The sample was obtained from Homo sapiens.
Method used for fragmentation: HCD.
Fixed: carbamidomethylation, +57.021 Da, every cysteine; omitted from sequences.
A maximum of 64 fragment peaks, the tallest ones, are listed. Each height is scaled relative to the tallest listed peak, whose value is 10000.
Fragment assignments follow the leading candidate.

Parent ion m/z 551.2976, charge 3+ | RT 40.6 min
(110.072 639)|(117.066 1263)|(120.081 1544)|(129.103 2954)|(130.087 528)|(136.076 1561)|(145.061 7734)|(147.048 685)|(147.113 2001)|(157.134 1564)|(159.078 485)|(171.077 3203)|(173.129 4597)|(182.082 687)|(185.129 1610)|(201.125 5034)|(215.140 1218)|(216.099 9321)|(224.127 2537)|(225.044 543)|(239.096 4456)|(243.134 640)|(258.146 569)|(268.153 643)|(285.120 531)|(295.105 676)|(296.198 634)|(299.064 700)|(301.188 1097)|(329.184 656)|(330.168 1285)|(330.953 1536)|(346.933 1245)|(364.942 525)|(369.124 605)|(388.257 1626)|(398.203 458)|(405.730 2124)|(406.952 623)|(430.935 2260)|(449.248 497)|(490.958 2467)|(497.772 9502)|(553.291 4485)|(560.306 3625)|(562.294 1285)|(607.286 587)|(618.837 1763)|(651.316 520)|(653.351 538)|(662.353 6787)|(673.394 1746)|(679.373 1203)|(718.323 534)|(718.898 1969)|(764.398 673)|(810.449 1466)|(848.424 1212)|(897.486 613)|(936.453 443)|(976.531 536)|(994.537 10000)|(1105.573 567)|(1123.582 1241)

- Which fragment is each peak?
  110.07: immonium H, 117.07: a_2, 129.10: y_1-H2O, 130.09: y_1-NH3, 145.06: b_2, 147.11: y_1, 157.13: internal-AL-CO, 173.13: internal-LS-CO, 185.13: internal-AL, 201.13: internal-LS, 215.14: internal-LE-CO, 216.10: b_3, 243.13: internal-LE, 258.15: y_2-NH3, 301.19: a_4, 329.18: b_4, 330.17: internal-SLE, 388.26: y_3, 398.20: b_5-H2O, 405.73: y_7^2, 449.25: y_8^2, 497.77: y_9^2, 553.29: y_10-H2O^2, 560.31: y_5, 562.29: y_10^2, 607.29: internal-PSHIGD, 618.84: y_11^2, 653.35: y_12-H2O^2, 662.35: y_12^2, 673.39: y_6, 718.90: y_13^2, 810.45: y_7, 897.49: y_8, 976.53: y_9-H2O, 994.54: y_9, 1105.57: y_10-H2O, 1123.58: y_10

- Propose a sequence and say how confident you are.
  SGALSLEPSHIGDLQK [99%]

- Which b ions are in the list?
  b2, b3 and b4.

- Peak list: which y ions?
  y1, y3, y5, y6, y7, y8, y9, y10, y11, y12 and y13.

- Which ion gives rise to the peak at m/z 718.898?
  The ion observed at m/z 718.898 is y_13^2. It represents the last 13 residues (LSLEPSHIGDLQK), charge 2+.

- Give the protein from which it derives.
  FMR1-interacting protein NUFIP2 (NUFIP2, Q7Z417), residues 588 to 603.